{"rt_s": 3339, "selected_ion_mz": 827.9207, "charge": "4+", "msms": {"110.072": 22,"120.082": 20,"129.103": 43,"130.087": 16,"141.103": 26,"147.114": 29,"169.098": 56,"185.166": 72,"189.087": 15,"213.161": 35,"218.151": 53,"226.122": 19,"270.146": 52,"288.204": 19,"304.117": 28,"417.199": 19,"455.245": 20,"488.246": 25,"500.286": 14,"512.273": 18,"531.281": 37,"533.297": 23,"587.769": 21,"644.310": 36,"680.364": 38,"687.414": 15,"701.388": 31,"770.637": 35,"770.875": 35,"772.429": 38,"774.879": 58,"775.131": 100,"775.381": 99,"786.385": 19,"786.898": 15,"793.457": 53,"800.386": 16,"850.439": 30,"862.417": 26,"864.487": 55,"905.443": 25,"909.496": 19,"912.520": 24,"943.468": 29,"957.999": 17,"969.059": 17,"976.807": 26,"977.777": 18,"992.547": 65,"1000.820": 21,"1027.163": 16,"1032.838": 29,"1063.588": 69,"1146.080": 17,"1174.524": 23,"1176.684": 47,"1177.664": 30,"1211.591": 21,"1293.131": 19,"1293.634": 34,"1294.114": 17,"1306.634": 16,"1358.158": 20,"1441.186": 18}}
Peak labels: 147.114 y1 +K; 218.151 y2 +A; 531.281 y5 +PTD; 701.388 y7 +GL; 772.429 y8 +A; 909.496 y9 +H; 455.245 y9++; 786.385 y15++; 850.439 y16++ +K; 1146.080 y21++; 1211.591 y22++ +M; 1293.131 y23++ +Y; 862.417 y23+++; 905.443 y24+++ +E; 976.807 y26+++ +TL; 1032.838 y28+++ +PA; 774.879 y28++++; 213.161 b2 +IV; 129.103 y1-H2O; 130.087 y1-NH3; 417.199 y4-NH3; 185.166 a2; 270.146 int(PAT); 512.273 int(PATLE); 110.072 immonium H; 120.082 immonium F; 775.131 y28++++ M+1; 775.381 y28++++ M+2; 1293.634 y23++ M+1
Proposed peptides:
1. IVPATLEYMDDFTIKTVEDFAHAGLPTDAK (high)
Modified residues: none; Formula: C150H230N34O48S; Calculated mass: 3307.6322 Da; Mass error: +6.5 ppm; Bonds covered: 14 of 29; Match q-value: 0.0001; From protein: Glycolate oxidase subunit GlcD (C3Y92_09510, A0A4P6HL93); Protein positions: 244-273; Residues the ladder does not order: I1-V2, P3-A4, T5-L6, D10-I14, T16-A21, G24-L25, P26-D28
Probable second peptide in the scan: TSDIAGDGTTTATILAQAIFTEGVK (3+, m/z 827.77): 189.087 b2; 304.117 b3; 533.297 y5; 680.364 y6; 793.457 y7; 864.487 y8; 992.547 y9; 1063.588 y10

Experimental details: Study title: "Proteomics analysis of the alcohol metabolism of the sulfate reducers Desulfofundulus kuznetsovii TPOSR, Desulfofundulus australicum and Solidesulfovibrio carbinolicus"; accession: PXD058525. The sample: material: cells; genotype: wild type; treatment: electron donor: methanol; dose: 20 mM; medium: sulfate basal medium with cobalt and vitamin B12; time: mid-exponential phase. For digestion, trypsin was used. Note that the data were acquired on Orbitrap Exploris 480 with HCD fragmentation.